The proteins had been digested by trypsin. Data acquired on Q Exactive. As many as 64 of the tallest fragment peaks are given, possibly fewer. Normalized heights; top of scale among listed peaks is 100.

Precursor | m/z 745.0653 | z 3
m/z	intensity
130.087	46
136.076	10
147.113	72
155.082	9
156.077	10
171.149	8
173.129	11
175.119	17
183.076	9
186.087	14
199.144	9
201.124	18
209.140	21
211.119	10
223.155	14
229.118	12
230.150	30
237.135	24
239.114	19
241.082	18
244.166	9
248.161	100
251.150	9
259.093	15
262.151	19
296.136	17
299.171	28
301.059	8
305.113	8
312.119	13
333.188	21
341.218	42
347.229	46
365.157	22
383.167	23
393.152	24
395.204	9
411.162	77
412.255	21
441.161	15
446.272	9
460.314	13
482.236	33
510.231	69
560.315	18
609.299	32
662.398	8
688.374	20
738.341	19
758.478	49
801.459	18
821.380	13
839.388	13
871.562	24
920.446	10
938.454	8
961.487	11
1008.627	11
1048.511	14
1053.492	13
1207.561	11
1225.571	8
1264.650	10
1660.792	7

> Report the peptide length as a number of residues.
A total of 21 residues.

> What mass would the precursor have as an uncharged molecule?
Subtract 1.00728 from the m/z and multiply the result by 3: 2232.174 Da.

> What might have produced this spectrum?
DGTHVVETVDATHIGQLIVTK
Confidence in the match: 0.99

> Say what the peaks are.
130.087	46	y1-NH3
136.076	10	n/a
147.113	72	y1
155.082	9	n/a
156.077	10	n/a
171.149	8	internal VV-CO
173.129	11	internal TV-CO
175.119	17	n/a
183.076	9	n/a
186.087	14	internal GQ
199.144	9	internal VV
201.124	18	internal TV
209.140	21	internal HV-CO
211.119	10	internal TH-CO
223.155	14	internal HI-CO
229.118	12	internal VE
230.150	30	y2-H2O
237.135	24	internal HV
239.114	19	internal TH
241.082	18	n/a
244.166	9	n/a
248.161	100	y2
251.150	9	internal HI
259.093	15	n/a
262.151	19	n/a
296.136	17	internal GTH
299.171	28	internal IGQ
301.059	8	n/a
305.113	8	n/a
312.119	13	n/a
333.188	21	n/a
341.218	42	n/a
347.229	46	y3
365.157	22	n/a
383.167	23	a4
393.152	24	b4-H2O
395.204	9	internal GTHV
411.162	77	b4
412.255	21	internal IGQL
441.161	15	n/a
446.272	9	n/a
460.314	13	y4
482.236	33	a5
510.231	69	b5
560.315	18	n/a
609.299	32	b6
662.398	8	n/a
688.374	20	n/a
738.341	19	b7
758.478	49	y7
801.459	18	n/a
821.380	13	b8-H2O
839.388	13	b8
871.562	24	y8
920.446	10	b9-H2O
938.454	8	b9
961.487	11	n/a
1008.627	11	y9
1048.511	14	n/a
1053.492	13	b10
1207.561	11	b12-H2O
1225.571	8	b12
1264.650	10	n/a
1660.792	7	b16